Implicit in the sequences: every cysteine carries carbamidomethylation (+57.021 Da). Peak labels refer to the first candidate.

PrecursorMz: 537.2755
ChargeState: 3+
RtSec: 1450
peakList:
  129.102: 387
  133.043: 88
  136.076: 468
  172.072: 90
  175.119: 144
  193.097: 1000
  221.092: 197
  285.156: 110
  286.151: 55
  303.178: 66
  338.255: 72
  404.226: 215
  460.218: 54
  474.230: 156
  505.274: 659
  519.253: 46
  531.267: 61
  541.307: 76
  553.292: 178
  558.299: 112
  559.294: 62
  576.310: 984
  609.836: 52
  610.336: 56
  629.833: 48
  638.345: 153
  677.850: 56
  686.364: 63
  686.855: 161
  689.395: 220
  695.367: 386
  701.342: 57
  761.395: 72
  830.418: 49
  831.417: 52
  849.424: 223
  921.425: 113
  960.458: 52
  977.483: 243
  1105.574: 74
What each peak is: [(175.12, "y1"), (303.18, "y2"), (404.23, "y3"), (505.27, "y4"), (576.31, "y5"), (689.40, "y6"), (849.42, "y7"), (977.48, "y8"), (1105.57, "y9"), (553.29, "y9 2+"), (609.84, "y10 2+"), (638.35, "y11 2+"), (695.37, "y12 2+"), (221.09, "b2"), (761.40, "b7"), (921.43, "b8"), (286.15, "y2-NH3"), (558.30, "y5-H2O"), (831.42, "y7-H2O"), (960.46, "y8-NH3"), (629.83, "y11-NH3 2+"), (686.36, "y12-H2O 2+"), (686.86, "y12-NH3 2+"), (193.10, "a2"), (531.27, "p-H2O 3+"), (172.07, "int(NG)"), (285.16, "int(NGL)"), (133.04, "immonium C(cam)"), (136.08, "immonium Y"), (610.34, "y10 2+ 13C")]
Assignment: GYNGLKQCLATTQR
Probability: 99%
PTMs: only the fixed ones
Precursor error: +0.3 ppm
Cleavages seen: 12 of 13
Order not fixed by the main ion series: G1-Y2

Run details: The sample: run type: standard. Which fragmentation method? HCD. Sample: chemically synthesised peptides.